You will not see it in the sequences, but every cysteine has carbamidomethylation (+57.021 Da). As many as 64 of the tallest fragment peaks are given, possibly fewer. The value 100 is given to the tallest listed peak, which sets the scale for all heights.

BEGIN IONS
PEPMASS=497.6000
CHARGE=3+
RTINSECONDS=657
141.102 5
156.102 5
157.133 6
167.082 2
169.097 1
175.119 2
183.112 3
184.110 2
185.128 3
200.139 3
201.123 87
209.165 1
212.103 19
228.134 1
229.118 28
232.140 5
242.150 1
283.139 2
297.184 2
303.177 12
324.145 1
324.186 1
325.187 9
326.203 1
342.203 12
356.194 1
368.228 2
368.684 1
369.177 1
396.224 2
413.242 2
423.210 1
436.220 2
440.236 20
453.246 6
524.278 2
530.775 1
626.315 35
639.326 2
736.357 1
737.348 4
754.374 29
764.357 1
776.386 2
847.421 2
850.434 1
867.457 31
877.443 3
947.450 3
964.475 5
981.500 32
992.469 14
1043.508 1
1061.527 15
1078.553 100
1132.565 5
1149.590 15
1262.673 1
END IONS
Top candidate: DILAPNLQWHAGR (prob. 99%)
Formula: C67H103N21O18; Monoisotopic mass: 1489.7790 Da; Error: -0.6 ppm; Bonds covered: 11 of 12; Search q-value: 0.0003; Observed mass: 1489.778 Da
Peak identities: 141.102 = int. AP-CO | 157.133 = int. LA-CO | 169.097 = int. AP | 175.119 = y1 | 185.128 = int. LA | 200.139 = int. NL-CO | 201.123 = a2 | 212.103 = int. PN | 228.134 = int. NL | 229.118 = b2 | 232.140 = y2 | 242.150 = int. LQ | 283.139 = int. APN | 303.177 = y3 | 324.145 = int. WH | 325.187 = int. PNL | 342.203 = b3 | 356.194 = int. NLQ | 369.177 = y6-NH3 2+ | 396.224 = int. LAPN | 413.242 = b4 | 423.210 = y4-NH3 | 440.236 = y4 | 453.246 = int. PNLQ | 626.315 = y5 | 639.326 = int. PNLQW | 737.348 = y6-NH3 | 754.374 = y6 | 776.386 = int. PNLQWH | 850.434 = y7-NH3 | 867.457 = y7 | 964.475 = y8-NH3 | 981.500 = y8 | 1061.527 = y9-NH3 | 1078.553 = y9 | 1132.565 = y10-NH3 | 1149.590 = y10 | 1262.673 = y11

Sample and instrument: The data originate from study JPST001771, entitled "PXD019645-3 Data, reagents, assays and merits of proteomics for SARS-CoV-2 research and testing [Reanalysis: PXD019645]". Digestion: trypsin. Spectra were acquired on Orbitrap Fusion Lumos.